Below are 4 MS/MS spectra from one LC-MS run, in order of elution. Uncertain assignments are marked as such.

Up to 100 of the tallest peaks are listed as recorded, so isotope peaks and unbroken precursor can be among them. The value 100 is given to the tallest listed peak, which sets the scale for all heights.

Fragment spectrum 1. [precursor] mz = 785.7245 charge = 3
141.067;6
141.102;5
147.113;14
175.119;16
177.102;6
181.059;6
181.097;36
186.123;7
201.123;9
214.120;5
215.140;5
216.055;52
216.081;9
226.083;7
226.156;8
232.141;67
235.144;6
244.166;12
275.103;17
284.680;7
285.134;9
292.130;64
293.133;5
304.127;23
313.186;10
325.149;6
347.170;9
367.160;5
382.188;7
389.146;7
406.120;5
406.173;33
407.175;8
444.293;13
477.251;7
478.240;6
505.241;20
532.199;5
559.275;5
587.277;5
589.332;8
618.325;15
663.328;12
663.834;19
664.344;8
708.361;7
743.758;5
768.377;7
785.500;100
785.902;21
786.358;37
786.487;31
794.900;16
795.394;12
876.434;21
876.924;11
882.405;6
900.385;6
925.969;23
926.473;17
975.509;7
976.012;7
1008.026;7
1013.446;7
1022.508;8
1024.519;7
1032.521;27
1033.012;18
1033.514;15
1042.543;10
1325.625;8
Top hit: YQNVVYPVRIESSSDSLAN[Deamidated]GR, 90%
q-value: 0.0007
Protein: Basement membrane-specific heparan sulfate proteoglycan core protein (HSPG2, A0AAA9TDR0)
Location: 2540-2560
Order not shown by the fragments: Y1-Q2, P7-D15, S16-A18
Fragment ions: 175.119: y_1; 186.123: internal NV-CO; 201.123: internal SL; 214.120: internal NV; 232.141: y_2; 275.103: b_2-NH3; 292.130: b_2; 293.133: b_2 isotope; 313.186: internal NVV; 347.170: y_3; 389.146: b_3-NH3; 406.173: b_3; 407.175: b_3 isotope; 505.241: b_4; 587.277: b_5-NH3; 618.325: y_6; 794.900: y_15++; 876.434: y_16++; 925.969: y_17++; 926.473: y_17++ isotope; 975.509: y_18++; 976.012: y_18++ isotope; 1032.521: y_19++

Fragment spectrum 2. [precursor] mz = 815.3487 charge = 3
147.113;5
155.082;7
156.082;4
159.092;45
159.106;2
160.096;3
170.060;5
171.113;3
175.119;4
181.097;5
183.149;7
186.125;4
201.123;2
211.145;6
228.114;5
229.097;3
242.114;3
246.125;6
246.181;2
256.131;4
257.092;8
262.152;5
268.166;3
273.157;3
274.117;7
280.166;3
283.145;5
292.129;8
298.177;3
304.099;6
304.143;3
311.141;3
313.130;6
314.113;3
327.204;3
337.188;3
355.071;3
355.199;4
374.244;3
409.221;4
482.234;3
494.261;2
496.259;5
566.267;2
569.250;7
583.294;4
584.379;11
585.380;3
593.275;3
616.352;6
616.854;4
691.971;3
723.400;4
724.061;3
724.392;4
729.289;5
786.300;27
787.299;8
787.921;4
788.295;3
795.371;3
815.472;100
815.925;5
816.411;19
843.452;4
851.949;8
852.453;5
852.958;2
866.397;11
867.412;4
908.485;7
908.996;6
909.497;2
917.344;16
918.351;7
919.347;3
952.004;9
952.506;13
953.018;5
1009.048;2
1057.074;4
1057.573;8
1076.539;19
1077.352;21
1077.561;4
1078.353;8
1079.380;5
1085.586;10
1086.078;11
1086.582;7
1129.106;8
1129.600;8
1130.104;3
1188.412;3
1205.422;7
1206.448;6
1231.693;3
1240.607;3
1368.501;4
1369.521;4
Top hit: YFSK[Carbamidomethyl]PDAPIYQC[Carbamidomethyl]MGC[Carbamidomethyl]C[Carbamidomethyl]FSR, 60%; alternatively [Carbamidomethyl]-YFSKPDAPIYQC[Carbamidomethyl]MGC[Carbamidomethyl]C[Carbamidomethyl]FSR, 15%
Fragment ions, taking the likeliest candidate: 175.119: y_1; 262.152: y_2; 283.145: a_2; 311.141: b_2; 409.221: y_3; 482.234: b_8++; 494.261: internal PDAPI; 566.267: b_4-NH3; 569.250: y_4; 583.294: b_4; 729.289: y_5; 786.300: y_6; 787.299: y_6 isotope; 795.371: b_6; 866.397: b_7; 917.344: y_7; 918.351: y_7 isotope; 919.347: y_7 2nd isotope; 1076.539: b_9; 1188.412: y_9-NH3; 1205.422: y_9; 1368.501: y_10

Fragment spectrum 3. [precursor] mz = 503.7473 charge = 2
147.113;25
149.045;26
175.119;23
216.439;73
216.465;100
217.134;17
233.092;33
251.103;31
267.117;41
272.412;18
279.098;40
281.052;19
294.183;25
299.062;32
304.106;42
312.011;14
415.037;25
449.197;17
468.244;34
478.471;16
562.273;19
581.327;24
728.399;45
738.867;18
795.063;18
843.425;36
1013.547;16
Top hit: YDFLSSFK, 99%
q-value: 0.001
Cleavage: one end was not made by the enzyme
Order not shown by the fragments: none
Fragment ions: 147.113: y_1; 251.103: a_2; 279.098: b_2; 294.183: y_2; 468.244: y_4; 581.327: y_5; 728.399: y_6; 843.425: y_7

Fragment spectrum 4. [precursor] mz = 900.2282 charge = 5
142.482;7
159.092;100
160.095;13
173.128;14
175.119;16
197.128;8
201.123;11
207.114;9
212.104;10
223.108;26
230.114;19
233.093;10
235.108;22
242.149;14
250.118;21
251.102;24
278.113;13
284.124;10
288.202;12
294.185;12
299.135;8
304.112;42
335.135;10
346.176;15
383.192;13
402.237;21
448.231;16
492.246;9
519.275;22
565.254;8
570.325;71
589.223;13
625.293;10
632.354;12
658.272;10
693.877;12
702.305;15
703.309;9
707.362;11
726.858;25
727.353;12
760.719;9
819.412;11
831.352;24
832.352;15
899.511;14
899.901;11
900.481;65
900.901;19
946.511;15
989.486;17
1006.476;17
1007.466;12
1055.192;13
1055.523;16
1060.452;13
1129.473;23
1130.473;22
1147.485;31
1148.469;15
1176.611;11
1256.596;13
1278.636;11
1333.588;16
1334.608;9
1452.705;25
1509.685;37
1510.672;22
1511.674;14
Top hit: HSGFC[Carbamidomethyl]LETQSWPDAVN[Deamidated]QPHFPPVLLKPGEEYDHTTWFK at M+1, 45%; alternatively HSGFC[Carbamidomethyl]LETQSWPDAVNQ[Deamidated]PHFPPVLLKPGEEYDHTTWFK at M+1, 10%
Fragment ions, taking the likeliest candidate: 159.092: immonium W; 160.095: immonium W isotope; 284.124: internal PDA; 294.185: y_2; 383.192: internal PDAV; 565.254: b_10-H2O++; 589.223: b_5; 658.272: b_11-H2O++; 702.305: b_6; 703.309: b_6 isotope; 819.412: y_6; 831.352: b_7; 832.352: b_7 isotope; 1055.192: y_27+++; 1055.523: y_27+++ isotope; 1060.452: b_9; 1129.473: b_10-H2O; 1130.473: b_10-H2O isotope; 1147.485: b_10; 1333.588: b_11; 1509.685: y_12

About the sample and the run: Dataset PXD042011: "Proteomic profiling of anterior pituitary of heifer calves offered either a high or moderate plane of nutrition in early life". Derived from Bos taurus. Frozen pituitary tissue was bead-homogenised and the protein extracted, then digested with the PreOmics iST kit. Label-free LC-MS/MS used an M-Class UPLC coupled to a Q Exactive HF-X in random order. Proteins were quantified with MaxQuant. Sample conditions: material: anterior pituitary; time: 21 weeks of age. Proteins were proteolysed with trypsin. Fragmentation: HCD.